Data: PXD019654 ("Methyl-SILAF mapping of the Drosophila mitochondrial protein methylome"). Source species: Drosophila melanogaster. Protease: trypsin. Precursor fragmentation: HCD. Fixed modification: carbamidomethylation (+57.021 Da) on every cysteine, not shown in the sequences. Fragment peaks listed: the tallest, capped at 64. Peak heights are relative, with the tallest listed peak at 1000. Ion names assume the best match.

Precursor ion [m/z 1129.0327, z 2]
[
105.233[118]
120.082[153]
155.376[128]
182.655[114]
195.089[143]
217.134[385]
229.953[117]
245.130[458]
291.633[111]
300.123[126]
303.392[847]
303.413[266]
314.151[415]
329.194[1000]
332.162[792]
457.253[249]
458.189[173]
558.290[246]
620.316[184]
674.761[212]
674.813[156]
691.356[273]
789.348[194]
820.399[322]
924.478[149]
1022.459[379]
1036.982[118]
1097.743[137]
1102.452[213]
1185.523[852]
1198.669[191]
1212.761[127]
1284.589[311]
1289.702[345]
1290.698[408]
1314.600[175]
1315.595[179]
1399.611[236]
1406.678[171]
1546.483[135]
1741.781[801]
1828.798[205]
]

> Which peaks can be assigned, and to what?
  329.19 y3 +PGR
  457.25 y4 +Q
  620.32 y5 +Y
  691.36 y6 +A
  820.40 y7 +E
  1022.46 y9 +SD
  1185.52 y10 +Y
  1284.59 y11 +V
  1399.61 y12 +D
  1741.78 y16
  1828.80 y17 +S
  217.13 int. PF-28
  245.13 int. PF
  314.15 int. PFS-18
  332.16 int. PFS
  458.19 int. PSSAD
  120.08 immonium F

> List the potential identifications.
LAPFSPSSADVYSDEAYQPGR
Chance of being right: 99%

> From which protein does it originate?
OCIA domain-containing protein 1 (asrij, Q9W1X9), residues 137 to 157.

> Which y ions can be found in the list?
y3, y4, y5, y6, y7, y9, y10, y11, y12, y16 and y17.

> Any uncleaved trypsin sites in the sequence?
The peptide contains none.

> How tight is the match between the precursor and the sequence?
m/z (calc) = 1129.0240; error = +7.7 ppm.